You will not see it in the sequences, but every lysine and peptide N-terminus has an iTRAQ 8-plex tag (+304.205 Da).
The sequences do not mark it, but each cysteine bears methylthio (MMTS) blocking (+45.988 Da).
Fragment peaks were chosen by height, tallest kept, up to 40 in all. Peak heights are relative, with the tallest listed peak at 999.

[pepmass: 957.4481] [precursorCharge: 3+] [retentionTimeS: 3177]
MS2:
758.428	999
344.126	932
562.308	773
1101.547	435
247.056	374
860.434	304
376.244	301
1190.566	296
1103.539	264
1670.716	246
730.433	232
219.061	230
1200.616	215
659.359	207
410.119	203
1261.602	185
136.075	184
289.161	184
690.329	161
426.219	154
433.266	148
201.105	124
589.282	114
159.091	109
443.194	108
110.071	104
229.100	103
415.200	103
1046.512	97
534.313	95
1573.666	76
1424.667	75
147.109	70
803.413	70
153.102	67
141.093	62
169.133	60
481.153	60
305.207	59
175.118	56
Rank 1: AGEPVPMDVPCYASGWGLTYHGGR
Estimated probability: 0.99
Formula: C120[13C]7H188N33[15N]O36S3
Precursor mass error: -2.4 ppm
Bond coverage: 20 of 23
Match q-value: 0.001
Protein: Chymotrypsin-like elastase family member 1 (CELA1, A0A0V1G1I2)
Species: Trichinella pseudospiralis
Assigned peaks: 110.071 [imm. H], 136.075 [imm. Y], 159.091 [imm. W], 175.118 [y1], 201.105 [int(PM-CO)], 219.061 [int(PC-CO)], 229.100 [int(PM)], 247.056 [int(PC)], 289.161 [y3], 344.126 [int(PMD)], 376.244 [b1], 410.119 [int(PCY)], 426.219 [y4], 433.266 [b2], 443.194 [int(VPMD)], 481.153 [int(PCYA)], 534.313 [a3], 562.308 [b3], 589.282 [y5], 659.359 [b4], 690.329 [y6], 730.433 [a5], 758.428 [b5], 803.413 [y7], 860.434 [y8], 1046.512 [y9], 1101.547 [b8], 1103.539 [y10], 1190.566 [y11], 1200.616 [b9], 1261.602 [y12], 1424.667 [y13], 1573.666 [y14], 1670.716 [y15]

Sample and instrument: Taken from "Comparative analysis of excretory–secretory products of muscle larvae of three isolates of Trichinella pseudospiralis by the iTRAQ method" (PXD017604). Sample origin: Trichinella pseudospiralis. Recorded for this sample: material: excretory-secretory products of muscle larvae; time: muscle larva stage; isolates mixed: USA, Australia, Russia (2 channels each). Digested with trypsin. Instrument | Q Exactive.